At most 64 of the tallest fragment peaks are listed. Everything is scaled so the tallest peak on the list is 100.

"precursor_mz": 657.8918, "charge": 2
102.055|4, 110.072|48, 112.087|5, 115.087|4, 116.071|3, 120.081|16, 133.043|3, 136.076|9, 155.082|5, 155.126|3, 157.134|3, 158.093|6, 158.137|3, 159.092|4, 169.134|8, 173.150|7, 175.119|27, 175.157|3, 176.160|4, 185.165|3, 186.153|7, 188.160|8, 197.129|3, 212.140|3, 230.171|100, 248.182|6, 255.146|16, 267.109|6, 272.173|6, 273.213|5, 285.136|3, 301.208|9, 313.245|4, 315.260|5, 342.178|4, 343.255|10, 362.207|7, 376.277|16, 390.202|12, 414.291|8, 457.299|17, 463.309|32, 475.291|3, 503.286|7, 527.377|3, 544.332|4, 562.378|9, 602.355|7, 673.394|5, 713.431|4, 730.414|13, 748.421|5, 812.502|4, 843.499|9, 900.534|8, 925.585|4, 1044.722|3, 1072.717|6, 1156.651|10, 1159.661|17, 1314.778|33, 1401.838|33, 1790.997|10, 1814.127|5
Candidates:
#1 (+229.16)-C(+57.02)LVAGLLSPR [confident]
Mods: a TMT 6/10/11-plex tag on the N-terminus and carbamidomethylation on C1; Theoretical neutral mass: 1313.7692 Da; From protein: Protein ELYS (AHCTF1, Q8WYP5); Residues: 521-530; Neutral mass: 1313.769 Da; Order not fixed by the main ion series: L7-S8
Peak identities:
immonium R-NH3	112.087
immonium C(cam)	133.043
y1-NH3	158.093
y1	175.119
tag ion	230.171
y2-NH3	255.146
y2	272.173
y3-NH3	342.178
a1	362.207
b1	390.202
a2	475.291
b2	503.286
b3	602.355
b4	673.394
y7	713.431
b5	730.414
y8	812.502
b6	843.499
y9	925.585
parent	1314.778

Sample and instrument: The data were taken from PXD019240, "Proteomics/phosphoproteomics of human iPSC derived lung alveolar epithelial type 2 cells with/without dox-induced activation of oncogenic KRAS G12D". Taxon: Homo sapiens. Recorded for this sample: strain: iPSC line with NKX2-1 GFP and SFTPC tdTomato reporters; material: iPSC-derived alveolar epithelial type 2 cells; genotype: doxycycline-inducible KRAS G12D in AAVS1; extract: whole proteome; tmt mix: doxycycline vs vehicle. Cleavage enzyme: trypsin. Spectrometer: Q Exactive HF-X. Note that fragments of known charge are reported as if singly charged.